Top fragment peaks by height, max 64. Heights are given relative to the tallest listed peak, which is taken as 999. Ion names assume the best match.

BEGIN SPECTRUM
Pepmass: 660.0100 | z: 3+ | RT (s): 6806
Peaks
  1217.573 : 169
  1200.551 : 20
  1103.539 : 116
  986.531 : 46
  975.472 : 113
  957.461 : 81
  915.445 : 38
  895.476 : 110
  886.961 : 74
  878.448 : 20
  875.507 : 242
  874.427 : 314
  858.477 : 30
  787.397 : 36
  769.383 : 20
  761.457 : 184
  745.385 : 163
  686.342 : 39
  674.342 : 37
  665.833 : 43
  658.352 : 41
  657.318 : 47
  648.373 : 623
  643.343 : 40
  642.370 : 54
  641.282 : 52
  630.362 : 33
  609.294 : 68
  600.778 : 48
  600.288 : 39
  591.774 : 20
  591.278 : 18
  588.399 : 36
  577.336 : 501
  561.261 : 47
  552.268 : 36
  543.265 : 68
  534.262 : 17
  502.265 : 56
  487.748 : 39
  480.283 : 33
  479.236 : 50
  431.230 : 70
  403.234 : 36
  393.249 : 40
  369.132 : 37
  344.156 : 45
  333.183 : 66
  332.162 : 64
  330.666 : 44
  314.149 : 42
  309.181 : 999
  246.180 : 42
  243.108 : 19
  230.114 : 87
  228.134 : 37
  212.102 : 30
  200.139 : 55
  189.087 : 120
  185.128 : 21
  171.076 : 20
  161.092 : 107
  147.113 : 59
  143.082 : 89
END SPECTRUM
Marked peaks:
y1: 147.113
y2: 246.180
y3: 393.249
y4: 480.283
y5: 577.336
y6: 648.373
y7: 761.457
y8: 875.507
y16^2: 895.476
b2: 189.087
b5: 561.261
b6: 674.342
b7: 745.385
b8: 874.427
b9: 975.472
b10: 1103.539
b10^2: 552.268
b11: 1217.573
b11^2: 609.294
b12^2: 665.833
y6-H2O: 630.362
y8-NH3: 858.477
y9-NH3: 986.531
y16-NH3^2: 886.961
b2-H2O: 171.076
b6-NH3: 657.318
b9-H2O: 957.461
b9-H2O^2: 479.236
b10-H2O^2: 543.265
b11-NH3: 1200.551
b11-H2O^2: 600.288
b11-NH3^2: 600.778
a2: 161.092
internal-LA: 185.128
internal-NI-CO: 200.139
internal-TQ-H2O: 212.102
internal-NI: 228.134
internal-TQ: 230.114
internal-QN: 243.108
internal-PSF-H2O: 314.149
internal-PSF: 332.162
internal-TQN: 344.156
internal-PSFV: 431.230
Candidate sequences: {"STSERLAETQNIAPSFVK": "fairly high"}
Modifications: none
Chemical formula: C85H140N24O30
Backbone bonds with an ion: 14 of 17
Protein match: ATP-dependent zinc metalloprotease YME1L1 (YME1L1, Q96TA2)
Protein's organism: Homo sapiens

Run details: Sample species: Homo sapiens. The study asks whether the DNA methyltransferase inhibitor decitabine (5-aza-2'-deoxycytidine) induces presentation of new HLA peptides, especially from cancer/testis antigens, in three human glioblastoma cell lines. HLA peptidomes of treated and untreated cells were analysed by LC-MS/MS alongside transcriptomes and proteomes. Sample conditions: material: glioblastoma cell line cells. Fragmentation | HCD.